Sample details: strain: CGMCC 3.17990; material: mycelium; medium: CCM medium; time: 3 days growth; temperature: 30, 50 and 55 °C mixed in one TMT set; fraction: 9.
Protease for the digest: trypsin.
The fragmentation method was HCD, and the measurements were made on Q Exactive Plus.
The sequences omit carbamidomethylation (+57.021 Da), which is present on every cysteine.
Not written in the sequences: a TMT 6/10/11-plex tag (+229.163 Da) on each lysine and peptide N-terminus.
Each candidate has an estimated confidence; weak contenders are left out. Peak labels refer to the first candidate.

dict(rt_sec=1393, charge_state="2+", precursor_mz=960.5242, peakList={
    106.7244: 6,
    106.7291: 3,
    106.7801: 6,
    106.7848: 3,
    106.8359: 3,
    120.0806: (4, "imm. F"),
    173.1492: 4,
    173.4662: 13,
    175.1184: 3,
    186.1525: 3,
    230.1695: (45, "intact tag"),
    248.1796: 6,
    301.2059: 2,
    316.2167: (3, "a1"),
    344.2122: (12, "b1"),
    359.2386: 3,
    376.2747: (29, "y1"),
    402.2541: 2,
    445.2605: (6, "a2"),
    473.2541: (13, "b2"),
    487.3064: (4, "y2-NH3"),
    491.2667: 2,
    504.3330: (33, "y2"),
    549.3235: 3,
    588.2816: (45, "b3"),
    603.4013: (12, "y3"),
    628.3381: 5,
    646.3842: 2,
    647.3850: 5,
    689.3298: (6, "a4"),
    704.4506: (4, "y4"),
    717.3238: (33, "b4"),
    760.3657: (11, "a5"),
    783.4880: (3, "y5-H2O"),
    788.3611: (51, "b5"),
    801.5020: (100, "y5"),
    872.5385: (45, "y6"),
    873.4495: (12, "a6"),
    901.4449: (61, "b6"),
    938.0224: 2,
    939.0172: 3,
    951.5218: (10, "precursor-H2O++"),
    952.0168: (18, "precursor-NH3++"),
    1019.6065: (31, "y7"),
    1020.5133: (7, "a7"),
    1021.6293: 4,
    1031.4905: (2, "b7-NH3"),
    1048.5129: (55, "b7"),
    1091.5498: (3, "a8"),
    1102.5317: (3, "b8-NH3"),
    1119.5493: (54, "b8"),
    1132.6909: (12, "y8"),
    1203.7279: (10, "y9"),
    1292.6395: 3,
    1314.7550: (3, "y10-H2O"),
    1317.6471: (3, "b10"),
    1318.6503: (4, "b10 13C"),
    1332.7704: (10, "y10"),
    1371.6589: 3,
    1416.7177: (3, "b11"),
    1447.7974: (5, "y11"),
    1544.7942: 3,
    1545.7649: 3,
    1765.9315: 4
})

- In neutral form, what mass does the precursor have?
  Applying (m/z − 1.00728) × 2 yields 1919.034 Da.

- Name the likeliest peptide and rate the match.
  NEDEALFAPTVQK - 99%

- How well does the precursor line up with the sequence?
  The deviation from the calculated m/z of 960.5276 is -3.5 ppm.

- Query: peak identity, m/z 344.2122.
  m/z 344.2122 is b1: the first residue (N), charge 1+.

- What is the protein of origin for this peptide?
  Hyaluronan/mRNA-binding protein domain-containing protein (CTHT_0022330, G0S428, Chaetomium thermophilum), residues 214 to 226.